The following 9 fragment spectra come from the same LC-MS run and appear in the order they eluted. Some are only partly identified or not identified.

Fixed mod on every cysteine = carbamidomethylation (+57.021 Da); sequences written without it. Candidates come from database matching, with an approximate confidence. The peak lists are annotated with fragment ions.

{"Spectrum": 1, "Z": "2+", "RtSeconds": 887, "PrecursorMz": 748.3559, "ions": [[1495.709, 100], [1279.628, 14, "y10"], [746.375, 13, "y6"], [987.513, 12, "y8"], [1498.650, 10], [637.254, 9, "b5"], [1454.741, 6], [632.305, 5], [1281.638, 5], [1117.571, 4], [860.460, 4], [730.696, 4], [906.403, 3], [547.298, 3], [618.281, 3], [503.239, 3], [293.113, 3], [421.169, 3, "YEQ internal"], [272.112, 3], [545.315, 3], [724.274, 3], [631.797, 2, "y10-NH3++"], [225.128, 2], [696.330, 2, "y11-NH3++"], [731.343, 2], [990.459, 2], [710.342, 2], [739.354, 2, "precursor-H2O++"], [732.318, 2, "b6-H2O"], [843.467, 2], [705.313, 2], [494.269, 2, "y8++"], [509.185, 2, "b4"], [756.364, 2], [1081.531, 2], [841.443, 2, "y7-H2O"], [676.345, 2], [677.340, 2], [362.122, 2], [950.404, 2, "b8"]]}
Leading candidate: SQ(deam)YEQLAEQN(deam)RK (30%); SQ(deam)YEQLAEQ(deam)NRK (30%)

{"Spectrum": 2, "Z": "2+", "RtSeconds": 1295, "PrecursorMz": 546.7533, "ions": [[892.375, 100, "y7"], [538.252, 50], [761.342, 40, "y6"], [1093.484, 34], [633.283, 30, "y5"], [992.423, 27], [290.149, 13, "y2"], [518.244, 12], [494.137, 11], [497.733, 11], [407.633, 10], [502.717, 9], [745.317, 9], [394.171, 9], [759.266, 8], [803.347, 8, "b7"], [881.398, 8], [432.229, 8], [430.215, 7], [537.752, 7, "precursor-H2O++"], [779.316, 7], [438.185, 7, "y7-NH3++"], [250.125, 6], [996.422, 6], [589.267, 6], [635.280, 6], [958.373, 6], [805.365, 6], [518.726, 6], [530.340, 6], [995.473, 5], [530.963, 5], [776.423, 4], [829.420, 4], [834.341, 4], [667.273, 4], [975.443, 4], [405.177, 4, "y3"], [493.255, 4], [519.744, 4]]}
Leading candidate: VTMQN(deam)LN(deam)DR (95%)
PTMs: deamidation on N5 and deamidation on N7
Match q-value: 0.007

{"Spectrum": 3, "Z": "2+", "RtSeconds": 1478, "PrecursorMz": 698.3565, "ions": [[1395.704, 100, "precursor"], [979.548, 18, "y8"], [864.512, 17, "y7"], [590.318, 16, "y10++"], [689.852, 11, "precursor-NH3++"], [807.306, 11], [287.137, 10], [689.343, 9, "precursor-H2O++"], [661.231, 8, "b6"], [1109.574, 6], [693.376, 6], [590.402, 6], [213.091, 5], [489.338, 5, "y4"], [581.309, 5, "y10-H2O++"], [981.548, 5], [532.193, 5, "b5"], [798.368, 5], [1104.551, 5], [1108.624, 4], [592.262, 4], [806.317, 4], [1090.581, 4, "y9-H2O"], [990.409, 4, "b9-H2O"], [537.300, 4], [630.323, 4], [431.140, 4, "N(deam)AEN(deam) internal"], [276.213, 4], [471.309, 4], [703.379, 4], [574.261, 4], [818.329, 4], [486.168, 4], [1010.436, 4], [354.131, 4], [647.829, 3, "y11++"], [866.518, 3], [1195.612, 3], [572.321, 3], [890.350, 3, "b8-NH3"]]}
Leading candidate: TN(deam)AEN(deam)EFVTIKK (98%)
PTMs: deamidation on N2 and deamidation on N5
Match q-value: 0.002

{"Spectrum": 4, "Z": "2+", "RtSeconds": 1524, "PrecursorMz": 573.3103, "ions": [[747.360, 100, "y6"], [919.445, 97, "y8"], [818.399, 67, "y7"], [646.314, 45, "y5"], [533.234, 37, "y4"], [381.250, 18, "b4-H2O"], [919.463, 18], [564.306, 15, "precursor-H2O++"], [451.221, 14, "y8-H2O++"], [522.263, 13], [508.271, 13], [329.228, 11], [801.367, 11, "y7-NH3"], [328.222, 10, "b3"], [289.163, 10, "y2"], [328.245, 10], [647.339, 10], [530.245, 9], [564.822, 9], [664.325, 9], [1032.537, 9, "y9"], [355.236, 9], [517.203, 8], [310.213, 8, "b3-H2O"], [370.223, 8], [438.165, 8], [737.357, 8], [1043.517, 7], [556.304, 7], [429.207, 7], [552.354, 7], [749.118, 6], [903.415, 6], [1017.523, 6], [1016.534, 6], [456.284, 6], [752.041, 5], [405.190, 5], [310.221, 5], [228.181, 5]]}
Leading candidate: ILTATIEN(deam)NR (75%); ILTATIENN(deam)R (20%)

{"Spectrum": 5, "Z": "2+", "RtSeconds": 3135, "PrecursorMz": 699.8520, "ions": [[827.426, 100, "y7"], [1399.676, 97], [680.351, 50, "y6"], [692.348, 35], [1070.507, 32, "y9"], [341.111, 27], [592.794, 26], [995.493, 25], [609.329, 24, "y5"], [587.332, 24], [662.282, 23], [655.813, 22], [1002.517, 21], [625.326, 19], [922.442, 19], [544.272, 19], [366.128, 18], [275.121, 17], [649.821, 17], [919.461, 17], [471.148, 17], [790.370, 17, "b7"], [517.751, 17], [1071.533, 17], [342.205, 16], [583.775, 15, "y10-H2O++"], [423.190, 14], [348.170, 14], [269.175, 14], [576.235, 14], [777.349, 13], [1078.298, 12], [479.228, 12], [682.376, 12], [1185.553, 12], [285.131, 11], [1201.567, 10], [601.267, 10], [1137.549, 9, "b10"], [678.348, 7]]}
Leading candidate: TLNN(deam)QFASFIDK (65%); TLNNQ(deam)FASFIDK (30%)

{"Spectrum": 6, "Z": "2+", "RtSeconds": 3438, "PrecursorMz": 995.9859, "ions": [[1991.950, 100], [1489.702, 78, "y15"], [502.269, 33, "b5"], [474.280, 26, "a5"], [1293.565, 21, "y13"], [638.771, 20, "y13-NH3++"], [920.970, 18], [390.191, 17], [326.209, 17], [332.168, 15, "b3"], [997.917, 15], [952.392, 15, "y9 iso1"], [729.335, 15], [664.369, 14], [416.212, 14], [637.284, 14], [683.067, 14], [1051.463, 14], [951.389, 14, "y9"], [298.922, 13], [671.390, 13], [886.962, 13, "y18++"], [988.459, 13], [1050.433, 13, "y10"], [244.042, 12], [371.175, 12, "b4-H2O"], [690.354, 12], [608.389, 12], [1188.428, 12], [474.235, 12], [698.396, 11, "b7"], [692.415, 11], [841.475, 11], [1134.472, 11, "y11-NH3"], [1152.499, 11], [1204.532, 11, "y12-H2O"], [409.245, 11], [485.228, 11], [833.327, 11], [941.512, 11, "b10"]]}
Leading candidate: MSLGLPVAATVN(deam)CADNTGAK (40%); MSLGLPVAATVNCADN(deam)TGAK (35%)

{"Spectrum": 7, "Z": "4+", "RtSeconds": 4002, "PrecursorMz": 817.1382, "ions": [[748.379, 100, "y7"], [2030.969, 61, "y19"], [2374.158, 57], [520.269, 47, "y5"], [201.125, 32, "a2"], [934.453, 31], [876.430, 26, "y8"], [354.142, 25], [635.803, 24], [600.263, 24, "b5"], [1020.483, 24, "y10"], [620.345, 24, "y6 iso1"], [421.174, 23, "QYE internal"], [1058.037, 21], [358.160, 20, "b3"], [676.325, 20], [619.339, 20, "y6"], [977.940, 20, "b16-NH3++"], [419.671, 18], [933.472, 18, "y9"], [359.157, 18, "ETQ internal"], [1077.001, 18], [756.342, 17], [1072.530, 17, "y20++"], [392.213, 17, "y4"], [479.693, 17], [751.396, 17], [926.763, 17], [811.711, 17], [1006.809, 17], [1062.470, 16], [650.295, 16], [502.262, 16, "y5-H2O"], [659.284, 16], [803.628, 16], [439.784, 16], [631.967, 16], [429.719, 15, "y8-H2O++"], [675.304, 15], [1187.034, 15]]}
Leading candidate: DIENQYETQITQIEHEVSSSGQEVQSSAK selected as M+1 (90%)
PTMs: none

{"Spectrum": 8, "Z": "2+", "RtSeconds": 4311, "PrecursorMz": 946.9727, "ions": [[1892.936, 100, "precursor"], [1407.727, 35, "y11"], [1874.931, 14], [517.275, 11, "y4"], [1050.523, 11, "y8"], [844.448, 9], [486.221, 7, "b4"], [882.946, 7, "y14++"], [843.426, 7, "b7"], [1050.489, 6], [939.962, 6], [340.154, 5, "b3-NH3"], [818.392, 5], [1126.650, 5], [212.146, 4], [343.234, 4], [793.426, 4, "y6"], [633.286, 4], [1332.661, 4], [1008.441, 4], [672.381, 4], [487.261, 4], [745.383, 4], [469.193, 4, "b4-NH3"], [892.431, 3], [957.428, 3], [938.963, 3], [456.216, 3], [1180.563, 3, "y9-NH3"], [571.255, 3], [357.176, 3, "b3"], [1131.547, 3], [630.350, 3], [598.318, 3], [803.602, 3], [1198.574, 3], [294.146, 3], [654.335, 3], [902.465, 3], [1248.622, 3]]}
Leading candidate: QN(deam)LEPLFEQYIN(deam)NLR (55%); QN(deam)LEPLFEQYINN(deam)LR (30%)

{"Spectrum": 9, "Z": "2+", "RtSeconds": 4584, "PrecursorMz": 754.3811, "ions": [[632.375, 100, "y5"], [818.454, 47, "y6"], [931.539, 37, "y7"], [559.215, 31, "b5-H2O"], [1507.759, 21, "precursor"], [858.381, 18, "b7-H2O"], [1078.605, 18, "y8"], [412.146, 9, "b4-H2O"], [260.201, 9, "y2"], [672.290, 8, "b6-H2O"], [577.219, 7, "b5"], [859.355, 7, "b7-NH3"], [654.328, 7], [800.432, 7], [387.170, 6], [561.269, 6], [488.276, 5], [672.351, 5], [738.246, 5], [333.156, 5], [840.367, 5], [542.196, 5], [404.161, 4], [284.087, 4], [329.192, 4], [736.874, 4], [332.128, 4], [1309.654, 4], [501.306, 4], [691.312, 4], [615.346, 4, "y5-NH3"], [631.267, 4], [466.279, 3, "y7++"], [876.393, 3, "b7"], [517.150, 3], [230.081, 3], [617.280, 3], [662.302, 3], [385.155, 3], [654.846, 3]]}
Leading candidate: EAN(deam)NFLWPFQLK (55%); EANN(deam)FLWPFQLK (35%)

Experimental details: Species sampled: Arabidopsis thaliana. The sample: material: flower buds; treatment: pull-down with RFP-Trap; extract: formaldehyde cross-linked RFP-Trap immunoprecipitate. The protease used was trypsin. Spectra were acquired on timsTOF Pro 2.